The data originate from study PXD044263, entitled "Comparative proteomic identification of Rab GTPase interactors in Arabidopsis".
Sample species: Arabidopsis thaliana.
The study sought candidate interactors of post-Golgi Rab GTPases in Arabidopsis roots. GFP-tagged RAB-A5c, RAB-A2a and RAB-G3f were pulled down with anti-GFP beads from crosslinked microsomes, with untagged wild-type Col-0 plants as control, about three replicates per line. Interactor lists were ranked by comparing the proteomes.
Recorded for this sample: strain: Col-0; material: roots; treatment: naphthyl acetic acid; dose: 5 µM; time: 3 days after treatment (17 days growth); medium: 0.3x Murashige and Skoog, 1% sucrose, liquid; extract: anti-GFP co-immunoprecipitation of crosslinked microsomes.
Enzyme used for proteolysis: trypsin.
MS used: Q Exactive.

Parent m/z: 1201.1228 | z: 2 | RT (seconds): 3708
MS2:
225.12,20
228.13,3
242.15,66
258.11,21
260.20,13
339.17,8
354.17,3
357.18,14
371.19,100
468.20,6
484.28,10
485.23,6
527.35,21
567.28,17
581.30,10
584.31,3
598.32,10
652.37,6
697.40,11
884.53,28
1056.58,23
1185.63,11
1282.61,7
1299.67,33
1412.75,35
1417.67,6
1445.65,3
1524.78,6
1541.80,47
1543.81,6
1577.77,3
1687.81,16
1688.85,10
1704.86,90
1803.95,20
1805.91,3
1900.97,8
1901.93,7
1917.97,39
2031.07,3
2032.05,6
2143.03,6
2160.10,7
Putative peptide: IQELNVYELNEGDRNSPAVLK
Confidence in the match: confident
Elemental formula: C104H169N29O36
Calculated mass: 2400.2285 Da
Explained intensity: 89%
Source protein: Allene oxide cyclase 3, chloroplastic (AOC3, Q9LS01)
Fragment annotation: 225.12 -> b(2)-NH3, 228.13 -> LN internal, 242.15 -> b(2), 258.11 -> QE internal, 260.20 -> y(2), 339.17 -> ELN-H2O internal, 354.17 -> b(3)-NH3, 357.18 -> ELN internal, 371.19 -> b(3), 484.28 -> b(4), 485.23 -> QELN internal, 527.35 -> y(5), 581.30 -> b(5)-NH3, 584.31 -> y(11)-H2O++, 598.32 -> b(5), 697.40 -> b(6), 884.53 -> y(8), 1056.58 -> y(10), 1185.63 -> y(11), 1299.67 -> y(12), 1412.75 -> y(13), 1524.78 -> y(14)-NH3, 1541.80 -> y(14), 1687.81 -> y(15)-NH3, 1704.86 -> y(15), 1803.95 -> y(16), 1900.97 -> y(17)-NH3, 1917.97 -> y(17), 2031.07 -> y(18), 2160.10 -> y(19)